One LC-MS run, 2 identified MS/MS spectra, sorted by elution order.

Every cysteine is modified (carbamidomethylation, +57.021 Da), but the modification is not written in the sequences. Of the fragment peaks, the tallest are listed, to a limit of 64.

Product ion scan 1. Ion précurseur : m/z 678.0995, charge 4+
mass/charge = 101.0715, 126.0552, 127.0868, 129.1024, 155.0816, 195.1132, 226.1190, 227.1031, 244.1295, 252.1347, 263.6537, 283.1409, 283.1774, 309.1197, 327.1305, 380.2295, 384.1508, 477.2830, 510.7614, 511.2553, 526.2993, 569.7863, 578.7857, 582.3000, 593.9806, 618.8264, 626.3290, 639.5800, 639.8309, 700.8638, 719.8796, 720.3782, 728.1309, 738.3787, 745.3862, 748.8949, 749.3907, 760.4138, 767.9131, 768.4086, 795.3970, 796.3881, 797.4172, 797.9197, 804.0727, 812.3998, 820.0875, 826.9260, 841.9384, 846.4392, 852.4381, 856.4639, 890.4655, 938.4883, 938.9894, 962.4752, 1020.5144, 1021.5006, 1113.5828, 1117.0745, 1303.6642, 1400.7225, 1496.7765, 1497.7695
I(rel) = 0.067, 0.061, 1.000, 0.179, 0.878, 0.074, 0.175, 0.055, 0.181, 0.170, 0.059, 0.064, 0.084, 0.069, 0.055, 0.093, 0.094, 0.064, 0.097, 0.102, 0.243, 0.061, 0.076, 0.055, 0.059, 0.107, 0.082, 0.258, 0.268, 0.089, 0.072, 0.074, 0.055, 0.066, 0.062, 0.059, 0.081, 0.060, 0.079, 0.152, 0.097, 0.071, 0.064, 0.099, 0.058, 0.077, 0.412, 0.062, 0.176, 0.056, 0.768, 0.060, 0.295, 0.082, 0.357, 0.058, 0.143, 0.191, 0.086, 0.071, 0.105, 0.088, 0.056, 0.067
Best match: GPPPQGGNKPQGPPPPGKPQ(deam)GPPPQGDK
Confidence in the match: probable, 90%
Explained intensity: 73%
Bonds covered: 12 of 27
Order not shown by the fragments: G1-P2, P4-Q5, G6-K9, Q11-G12, P16-K18, P19-Q20, P22-K28
Peak assignments: a2 = 127.0868, b2 = 155.0816, y26+++ = 852.4381, y25+++ = 820.0875, y19++ = 938.9894, y18++ = 890.4655, y26++++ iso1 = 639.8309, y26++++ = 639.5800, y10 = 1021.5006, y2-H2O = 244.1295, y1-H2O = 129.1024, int PQ = 226.1190, b3 = 252.1347, y13 = 1303.6642, y10++ = 511.2553, y16++ = 797.9197, y8 = 795.3970, int PPGK = 380.2295, y14++ = 700.8638, y14 = 1400.7225, int PGK = 283.1774, y19+++ = 626.3290, y15++ = 749.3907, y7-H2O = 720.3782, int PP = 195.1132, y23++ = 1117.0745, y15 = 1497.7695, imm(Q) = 101.0715, y7 = 738.3787, int PPPGK = 477.2830, int PQG = 283.1409, y18+++ = 593.9806, int PQGGNK = 582.3000, int PQ(deam) = 227.1031

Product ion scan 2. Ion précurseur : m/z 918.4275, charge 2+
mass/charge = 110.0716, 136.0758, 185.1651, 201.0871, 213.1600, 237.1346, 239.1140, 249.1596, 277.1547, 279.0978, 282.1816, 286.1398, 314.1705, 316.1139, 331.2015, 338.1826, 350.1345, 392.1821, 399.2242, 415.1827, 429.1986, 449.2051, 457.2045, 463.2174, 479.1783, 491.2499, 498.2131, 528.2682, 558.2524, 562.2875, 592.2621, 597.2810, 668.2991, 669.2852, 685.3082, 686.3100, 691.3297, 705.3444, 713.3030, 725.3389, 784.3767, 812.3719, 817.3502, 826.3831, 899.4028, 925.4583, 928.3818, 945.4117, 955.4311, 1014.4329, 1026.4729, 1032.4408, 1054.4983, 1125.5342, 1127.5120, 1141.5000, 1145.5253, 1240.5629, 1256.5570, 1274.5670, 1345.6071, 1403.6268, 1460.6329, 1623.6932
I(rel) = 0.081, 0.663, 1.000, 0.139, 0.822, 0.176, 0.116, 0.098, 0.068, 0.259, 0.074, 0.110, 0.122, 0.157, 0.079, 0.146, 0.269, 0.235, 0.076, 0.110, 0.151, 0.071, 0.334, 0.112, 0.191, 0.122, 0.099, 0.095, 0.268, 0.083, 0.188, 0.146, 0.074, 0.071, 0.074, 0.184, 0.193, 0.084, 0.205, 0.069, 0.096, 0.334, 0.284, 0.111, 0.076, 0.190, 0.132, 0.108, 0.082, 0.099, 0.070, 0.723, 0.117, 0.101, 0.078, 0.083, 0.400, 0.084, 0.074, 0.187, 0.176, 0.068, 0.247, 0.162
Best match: VLYDAELSQMQTHVSD
Confidence in the match: confident, 99%
Explained intensity: 76%
Bonds covered: 11 of 15
Taxon: Homo sapiens
Order not shown by the fragments: V1-L2, H13-D16
Peak assignments: a2 = 185.1651, b2 = 213.1600, y9 = 1032.4408, imm(Y) = 136.0758, y10 = 1145.5253, y4 = 457.2045, y7 = 817.3502, int YDA = 350.1345, y5 = 558.2524, int YD = 279.0978, y13 = 1460.6329, int LYD = 392.1821, b6 = 691.3297, int YDAE = 479.1783, y11 = 1274.5670, y6 = 686.3100, y12 = 1345.6071, int HV = 237.1346, y14 = 1623.6932, int DAE = 316.1139, int DAEL = 429.1986, int THV = 338.1826, int AE = 201.0871, y8-NH3 = 928.3818, b4 = 491.2499, int AEL = 314.1705, int TH = 239.1140, int LYDA = 463.2174, y8 = 945.4117, int MQTH = 498.2131, y9-H2O = 1014.4329, int LY-CO = 249.1596, b5 = 562.2875, imm(H) = 110.0716, y10-H2O = 1127.5120, y6-H2O = 668.2991, y11-H2O = 1256.5570, y6-NH3 = 669.2852, int LY = 277.1547

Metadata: Taxonomy: Homo sapiens. MS/MS fragmentation: HCD.